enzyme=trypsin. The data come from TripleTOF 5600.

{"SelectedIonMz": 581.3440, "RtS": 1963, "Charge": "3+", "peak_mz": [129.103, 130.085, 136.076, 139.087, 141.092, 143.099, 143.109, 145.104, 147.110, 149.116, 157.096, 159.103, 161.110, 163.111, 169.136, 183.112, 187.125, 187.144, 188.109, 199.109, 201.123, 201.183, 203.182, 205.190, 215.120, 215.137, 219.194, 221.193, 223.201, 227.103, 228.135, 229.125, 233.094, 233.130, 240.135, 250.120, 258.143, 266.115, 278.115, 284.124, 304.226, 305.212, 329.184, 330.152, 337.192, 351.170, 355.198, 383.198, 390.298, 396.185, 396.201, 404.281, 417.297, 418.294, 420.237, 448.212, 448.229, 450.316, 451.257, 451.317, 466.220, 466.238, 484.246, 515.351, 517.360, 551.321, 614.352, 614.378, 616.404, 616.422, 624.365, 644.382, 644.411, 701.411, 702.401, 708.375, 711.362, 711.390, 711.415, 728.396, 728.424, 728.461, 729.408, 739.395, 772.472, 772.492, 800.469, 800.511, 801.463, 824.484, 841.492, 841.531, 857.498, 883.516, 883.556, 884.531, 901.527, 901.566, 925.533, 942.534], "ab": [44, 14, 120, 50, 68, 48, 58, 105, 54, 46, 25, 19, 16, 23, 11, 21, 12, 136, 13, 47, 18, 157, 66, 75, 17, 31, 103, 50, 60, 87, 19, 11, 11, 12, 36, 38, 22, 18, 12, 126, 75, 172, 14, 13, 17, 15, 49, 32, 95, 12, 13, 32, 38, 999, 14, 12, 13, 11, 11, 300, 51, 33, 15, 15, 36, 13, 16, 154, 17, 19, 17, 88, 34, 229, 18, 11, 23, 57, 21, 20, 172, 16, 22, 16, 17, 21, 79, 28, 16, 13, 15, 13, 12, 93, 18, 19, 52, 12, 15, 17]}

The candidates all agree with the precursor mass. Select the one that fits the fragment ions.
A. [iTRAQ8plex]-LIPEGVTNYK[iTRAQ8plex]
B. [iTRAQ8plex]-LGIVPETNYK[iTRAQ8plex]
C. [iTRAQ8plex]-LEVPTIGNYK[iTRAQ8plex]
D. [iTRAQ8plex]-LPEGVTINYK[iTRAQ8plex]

The answer is D. Count the b and y ions that match: 4 for A, 4 for B, 4 for C and 11 for D.

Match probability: 99%
Peak assignments:
b1+	418.294
y1+	451.317
b4+	701.411
y3+	728.424
tag ion	305.212
y2+	614.378
internal TI-CO	187.144
internal PEG	284.124
imm. Y	136.076
a1+	390.298
b6-H2O+	883.516
b3+	644.382
internal PE	227.103
b5+	800.469
y3-NH3+	711.390
b6+	901.527
internal PE-CO	199.109
internal GV-CO	129.103
internal NY-CO	250.120
internal GVT-H2O	240.135
internal TI	215.137
internal GV	157.096
internal GVT	258.143
internal VT-H2O	183.112
internal IN	228.135
internal VT	201.123
internal PEG-H2O	266.115
a3+	616.404
y8++	614.352
y4+	841.492
b2+	515.351
y5-NH3+	925.533
y4-NH3+	824.484
internal NY	278.115